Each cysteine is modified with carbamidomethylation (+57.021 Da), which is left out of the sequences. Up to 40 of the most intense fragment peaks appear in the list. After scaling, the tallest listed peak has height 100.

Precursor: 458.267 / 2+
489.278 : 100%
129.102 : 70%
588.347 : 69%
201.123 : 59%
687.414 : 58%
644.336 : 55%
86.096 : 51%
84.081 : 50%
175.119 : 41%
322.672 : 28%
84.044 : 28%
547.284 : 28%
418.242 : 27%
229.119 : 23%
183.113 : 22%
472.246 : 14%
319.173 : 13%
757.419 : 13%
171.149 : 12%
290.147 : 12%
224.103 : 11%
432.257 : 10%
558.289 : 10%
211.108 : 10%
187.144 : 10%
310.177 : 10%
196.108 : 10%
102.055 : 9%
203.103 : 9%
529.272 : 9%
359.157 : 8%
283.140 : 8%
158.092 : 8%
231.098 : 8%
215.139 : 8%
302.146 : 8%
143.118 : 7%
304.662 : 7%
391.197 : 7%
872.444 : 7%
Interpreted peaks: y1 +R = 175.119; y3 +GS = 319.173; y4 +L = 432.257; y5 +G = 489.278; y6 +V = 588.347; y7 +V = 687.414; b2 +EV = 229.119; y1-NH3 = 158.092; y3-NH3 = 302.146; b2-H2O = 211.108; b3-H2O = 310.177; a1 = 102.055; a2 = 201.123; immonium E-H2O = 84.044; immonium L/I = 86.096
Interpretation: EVVVGLGSR
Match confidence: 99%
Elemental formula: C39H70N12O13; Matched intensity: 52%; Order not fixed by the main ion series: E1-V2, G7-S8
Further peaks fit a co-eluting peptide: M(ox)GKPGQTEITLKDDLPEKDR, charge 5, m/z 458.24; its peaks: y2 = 290.147; y3 = 418.242; y4 = 547.284; y5 = 644.336; y6 = 757.419; y7 = 872.444

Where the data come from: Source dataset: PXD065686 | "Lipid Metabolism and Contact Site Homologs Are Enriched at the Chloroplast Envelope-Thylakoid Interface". The material is from Lathyrus oleraceus. Sample details: material: chloroplast membrane fraction; extract: sucrose gradient membrane fraction, in-gel tryptic digest. The enzyme used for digestion was trypsin. Mass spectrometer: Orbitrap Eclipse.